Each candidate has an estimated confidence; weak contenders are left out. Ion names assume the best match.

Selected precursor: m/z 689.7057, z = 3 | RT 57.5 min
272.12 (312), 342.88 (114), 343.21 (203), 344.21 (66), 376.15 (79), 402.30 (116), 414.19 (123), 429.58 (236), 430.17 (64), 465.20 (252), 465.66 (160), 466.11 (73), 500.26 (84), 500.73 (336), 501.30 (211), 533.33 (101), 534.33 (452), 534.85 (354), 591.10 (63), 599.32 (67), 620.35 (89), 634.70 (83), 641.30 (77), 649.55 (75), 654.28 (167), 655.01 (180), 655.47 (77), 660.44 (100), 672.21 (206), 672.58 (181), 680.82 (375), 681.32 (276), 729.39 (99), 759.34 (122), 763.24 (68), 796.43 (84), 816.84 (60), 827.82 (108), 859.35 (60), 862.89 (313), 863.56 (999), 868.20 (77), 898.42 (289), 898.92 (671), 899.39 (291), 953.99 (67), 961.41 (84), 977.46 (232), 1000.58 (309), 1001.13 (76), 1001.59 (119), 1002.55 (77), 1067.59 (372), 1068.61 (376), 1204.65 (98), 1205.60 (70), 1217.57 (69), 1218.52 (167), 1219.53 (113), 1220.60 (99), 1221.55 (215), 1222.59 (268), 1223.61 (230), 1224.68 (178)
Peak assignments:
m/z 272.12: y2
m/z 343.21: y3
m/z 414.19: y4
m/z 672.21: y6
m/z 1067.59: y10
m/z 534.33: y10^2
m/z 533.33: b2
m/z 729.39: b4
m/z 1000.58: b7
m/z 599.32: b9^2
m/z 634.70: b10^2
m/z 827.82: b13^2
m/z 862.89: b14^2
m/z 898.92: b15^2
m/z 654.28: y6-18
Ranking:
* (tmtpro)-VEPVEAAPVAQEEAAPR (0.90)
Mods: a TMTpro tag on the N-terminus
Calculated mass: 2066.0969 Da
Precursor error: -0.8 ppm
Intensity explained: 30%
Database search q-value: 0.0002
From protein: Ribonuclease E (KY5_2715c, A0A291Q8D8)
Residues: 321-337
Species: Streptomyces formicae
Measured neutral mass: 2066.095 Da

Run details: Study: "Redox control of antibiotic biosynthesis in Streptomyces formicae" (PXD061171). Organism(s): Streptomyces formicae. The enzyme used for digestion was trypsin. How were the spectra acquired? On Orbitrap Eclipse, using CID. Fragment tolerance: 0.5 m/z.